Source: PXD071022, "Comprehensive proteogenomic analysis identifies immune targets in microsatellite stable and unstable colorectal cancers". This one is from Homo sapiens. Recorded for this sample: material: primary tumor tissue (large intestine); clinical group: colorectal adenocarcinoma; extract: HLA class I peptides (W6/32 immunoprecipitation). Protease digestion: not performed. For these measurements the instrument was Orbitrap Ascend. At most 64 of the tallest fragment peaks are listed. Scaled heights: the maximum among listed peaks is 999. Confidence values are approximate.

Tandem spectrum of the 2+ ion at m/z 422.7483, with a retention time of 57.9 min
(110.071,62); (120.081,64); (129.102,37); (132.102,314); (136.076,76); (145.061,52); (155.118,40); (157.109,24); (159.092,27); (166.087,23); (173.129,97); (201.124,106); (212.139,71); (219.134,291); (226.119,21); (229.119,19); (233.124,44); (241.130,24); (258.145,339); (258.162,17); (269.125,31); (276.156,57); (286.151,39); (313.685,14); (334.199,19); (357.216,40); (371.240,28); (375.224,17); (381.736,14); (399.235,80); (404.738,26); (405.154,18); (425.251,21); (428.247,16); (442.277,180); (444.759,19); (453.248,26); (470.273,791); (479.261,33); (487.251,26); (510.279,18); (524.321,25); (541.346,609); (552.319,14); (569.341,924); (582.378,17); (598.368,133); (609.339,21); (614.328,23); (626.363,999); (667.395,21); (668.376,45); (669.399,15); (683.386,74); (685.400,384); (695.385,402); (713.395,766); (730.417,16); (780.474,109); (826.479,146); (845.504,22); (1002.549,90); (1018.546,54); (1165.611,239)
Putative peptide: RELAVGSL (very strong)
Mods: none
Mass error: +0.7 ppm
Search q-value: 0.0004
Protein: Nuclear pore complex protein Nup98-Nup96 (NUP98, P52948)
Protein positions: 1810-1817
Peak identities: [(132.10, "y1"), (145.06, "int GS"), (201.12, "y2-H2O"), (219.13, "y2"), (258.15, "y3-H2O"), (269.13, "b2-NH3"), (276.16, "y3"), (286.15, "b2"), (313.69, "b6^2"), (357.22, "y4-H2O"), (371.24, "a3"), (375.22, "y4"), (399.24, "b3"), (428.25, "y5-H2O"), (442.28, "a4"), (453.25, "b4-NH3"), (470.27, "b4"), (541.35, "a5"), (552.32, "b5-NH3"), (569.34, "b5"), (598.37, "a6"), (609.34, "b6-NH3"), (626.36, "b6"), (685.40, "a7"), (695.39, "b7-H2O"), (713.40, "b7")]